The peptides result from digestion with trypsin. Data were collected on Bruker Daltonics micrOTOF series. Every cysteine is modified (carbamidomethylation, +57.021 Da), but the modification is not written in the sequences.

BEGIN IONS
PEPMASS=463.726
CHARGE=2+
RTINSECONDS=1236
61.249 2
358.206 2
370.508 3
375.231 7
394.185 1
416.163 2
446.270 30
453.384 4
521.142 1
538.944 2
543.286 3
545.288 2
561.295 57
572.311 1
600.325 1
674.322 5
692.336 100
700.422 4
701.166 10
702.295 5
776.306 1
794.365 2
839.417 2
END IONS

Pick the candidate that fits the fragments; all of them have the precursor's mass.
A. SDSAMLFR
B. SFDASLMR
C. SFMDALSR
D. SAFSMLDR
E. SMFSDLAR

C, i.e. SFMDALSR.

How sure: near certain, 99%
Identified fragments: 358.206 -> y3-NH3, 375.231 -> y3, 446.270 -> y4, 543.286 -> y5-H2O, 561.295 -> y5, 674.322 -> y6-H2O, 692.336 -> y6